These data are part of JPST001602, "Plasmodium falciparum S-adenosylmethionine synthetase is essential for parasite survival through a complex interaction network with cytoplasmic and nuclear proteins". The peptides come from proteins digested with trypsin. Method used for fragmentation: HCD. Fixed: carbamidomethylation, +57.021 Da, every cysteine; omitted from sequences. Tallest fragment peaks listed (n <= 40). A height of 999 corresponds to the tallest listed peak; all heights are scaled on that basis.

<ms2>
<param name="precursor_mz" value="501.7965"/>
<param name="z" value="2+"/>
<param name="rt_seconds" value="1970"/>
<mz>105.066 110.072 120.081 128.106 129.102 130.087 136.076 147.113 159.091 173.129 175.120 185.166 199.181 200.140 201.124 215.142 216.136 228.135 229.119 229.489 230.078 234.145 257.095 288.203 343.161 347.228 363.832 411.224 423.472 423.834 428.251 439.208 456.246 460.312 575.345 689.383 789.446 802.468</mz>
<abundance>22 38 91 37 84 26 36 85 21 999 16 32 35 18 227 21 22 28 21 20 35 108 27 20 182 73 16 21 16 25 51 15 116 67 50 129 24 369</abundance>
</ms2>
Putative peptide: SILNDIISK
Reliability: secure
Other possibilities: n/a
Modified residues: none; Molecular formula: C44H79N11O15; Calculated monoisotopic mass: 1001.5757 Da; Mass error: +2.7 ppm; Explained intensity: 84%; Cleavages seen: 7 of 8; Specificity: one end was not made by the enzyme; Order not shown by the fragments: S1-I2
Fragment annotation:
a2+ 173.129
y7+ 802.468
b2+ 201.124
LND internal 343.161
y6+ 689.383
ILND internal 456.246
y2+ 234.145
y1+ 147.113
y1-H2O+ 129.102
y3+ 347.228
y4+ 460.312
b4+ 428.251
y5+ 575.345
ND internal 230.078
LN internal 228.135
y1-NH3+ 130.087
y2-H2O+ 216.136
b4-NH3+ 411.224
DI internal 229.119
LN-CO internal 200.140